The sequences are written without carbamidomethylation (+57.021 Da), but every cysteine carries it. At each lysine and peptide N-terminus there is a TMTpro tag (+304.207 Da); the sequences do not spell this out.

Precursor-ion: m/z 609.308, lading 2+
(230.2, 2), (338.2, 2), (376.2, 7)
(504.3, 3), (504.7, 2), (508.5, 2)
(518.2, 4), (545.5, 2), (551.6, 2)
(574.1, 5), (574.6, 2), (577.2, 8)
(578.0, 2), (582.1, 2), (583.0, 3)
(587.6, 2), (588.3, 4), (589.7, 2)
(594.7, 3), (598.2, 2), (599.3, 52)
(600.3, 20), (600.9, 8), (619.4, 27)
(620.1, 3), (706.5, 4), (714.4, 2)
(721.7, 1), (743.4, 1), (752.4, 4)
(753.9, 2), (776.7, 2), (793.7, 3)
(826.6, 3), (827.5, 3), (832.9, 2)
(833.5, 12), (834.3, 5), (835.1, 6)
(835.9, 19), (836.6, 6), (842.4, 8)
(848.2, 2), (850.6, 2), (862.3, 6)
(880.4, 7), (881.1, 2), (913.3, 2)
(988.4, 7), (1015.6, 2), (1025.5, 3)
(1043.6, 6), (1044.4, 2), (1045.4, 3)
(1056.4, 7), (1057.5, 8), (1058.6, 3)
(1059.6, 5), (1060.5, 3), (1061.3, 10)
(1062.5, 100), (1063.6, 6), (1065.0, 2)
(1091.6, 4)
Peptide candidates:
1. AQDSSSYR - 99%
PTMs: only the fixed ones
Calculated mass: 1216.6009 Da
Explained intensity: 29%
Bond coverage: 6 of 7
Cleavage: one end was not made by the enzyme
Interpreted peaks: y2 (338.2), b1 (376.2), b2 (504.3), y5 (599.3), b3 (619.4), b4 (706.5), y7 (842.4), b6-H2O (862.3), b6 (880.4), a7 (1015.6), b7-H2O (1025.5), b7 (1043.6), b7 isotope (1044.4)

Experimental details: Sample origin: Mus musculus. Half retinas extracted in methanol:acetonitrile:water, protein pellets resolubilized, reduced, alkylated, trypsin digested, C18 cleaned, TMTpro 16-plex labelled with pooled carrier; nanoLC 180 min on Orbitrap Eclipse with FAIMS, SPS MS3 real-time search, positive mode. Sample details: material: retina; mixed conditions: nine mouse strains at 4, 12 and 18 months, both sexes, plus pooled carrier channel. Proteolysis was carried out with trypsin. Instrument: Orbitrap Eclipse (fragmentation by CID). Expect fragment mass errors of up to 0.5 m/z.